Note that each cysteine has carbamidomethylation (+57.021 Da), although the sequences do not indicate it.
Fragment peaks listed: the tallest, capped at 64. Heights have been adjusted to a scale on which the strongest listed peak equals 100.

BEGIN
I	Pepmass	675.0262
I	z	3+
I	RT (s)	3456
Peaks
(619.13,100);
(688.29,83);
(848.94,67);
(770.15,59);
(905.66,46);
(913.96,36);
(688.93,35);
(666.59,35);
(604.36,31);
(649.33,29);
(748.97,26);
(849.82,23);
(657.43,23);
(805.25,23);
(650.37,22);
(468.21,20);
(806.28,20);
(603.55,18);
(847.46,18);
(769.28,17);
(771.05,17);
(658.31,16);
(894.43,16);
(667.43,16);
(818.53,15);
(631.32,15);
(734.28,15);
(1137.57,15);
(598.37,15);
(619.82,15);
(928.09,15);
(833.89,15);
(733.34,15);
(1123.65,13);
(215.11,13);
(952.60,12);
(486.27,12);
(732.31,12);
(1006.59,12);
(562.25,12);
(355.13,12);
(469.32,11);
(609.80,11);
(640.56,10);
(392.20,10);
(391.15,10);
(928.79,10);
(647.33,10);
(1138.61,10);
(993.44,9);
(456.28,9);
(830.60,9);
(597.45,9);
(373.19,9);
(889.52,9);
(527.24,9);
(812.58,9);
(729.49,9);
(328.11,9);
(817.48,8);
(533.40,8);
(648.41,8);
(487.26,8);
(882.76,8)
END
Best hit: DVLSAYPQLDPNTVHVVR
Posterior probability: 90%
Competing matches: none in contention
Mods: none | Calculated mass: 2022.0534 Da | Precursor mass error: +1.6 ppm | Share of listed intensity explained: 24% | Backbone bonds with an ion: 7 of 17 | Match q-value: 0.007
Explained peaks:
  215.11 b2
  328.11 b3
  373.19 y3
  468.21 b5-H2O
  486.27 b5
  649.33 b6
  657.43 b12++
  688.29 y12++
  769.28 y13++
  805.25 y14++
  848.94 y15++

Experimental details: The analysed material came from Cutibacterium granulosum DSM 20700. Peptides were produced with trypsin as the protease. The instrument was Orbitrap Fusion Lumos, and the fragmentation method was CID. The fragment scans are low resolution (about ±0.5 m/z).